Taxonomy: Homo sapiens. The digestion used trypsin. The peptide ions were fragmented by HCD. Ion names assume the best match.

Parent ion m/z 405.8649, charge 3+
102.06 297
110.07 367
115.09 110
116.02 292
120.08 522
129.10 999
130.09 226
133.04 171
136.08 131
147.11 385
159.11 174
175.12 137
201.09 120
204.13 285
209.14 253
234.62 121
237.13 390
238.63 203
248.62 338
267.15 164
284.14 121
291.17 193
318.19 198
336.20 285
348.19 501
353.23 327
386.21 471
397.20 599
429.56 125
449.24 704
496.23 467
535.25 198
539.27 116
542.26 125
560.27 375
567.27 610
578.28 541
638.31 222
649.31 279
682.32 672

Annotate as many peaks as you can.
147.11 y1 +K, 204.13 y2 +G, 291.17 y3 +S, 348.19 y4 +G, 449.24 y5 +T, 578.28 y6 +E, 649.31 y7 +A, 237.13 b2 +HV, 336.20 b3 +V, 496.23 b4 +C[+57.0215], 248.62 b4^2, 567.27 b5 +A, 284.14 b5^2, 638.31 b6 +A, 129.10 y1-18, 130.09 y1-17, 560.27 y6-18, 318.19 b3-18, 209.14 a2, 201.09 int. AE, 102.06 imm. E, 110.07 imm. H, 133.04 imm. C(cam)

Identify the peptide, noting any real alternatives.
HVVC[+57.0215]AAETGSGK
ID confidence: 0.99

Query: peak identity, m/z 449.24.
m/z 449.24 is labelled y5, which refers to the last 5 residues (TGSGK), charge 1+.

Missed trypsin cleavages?
No, none.

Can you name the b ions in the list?
b2, b3, b4, b5 and b6.

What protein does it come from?
Probable ATP-dependent RNA helicase DDX28 (DDX28, Q9NUL7), residues 167 to 178.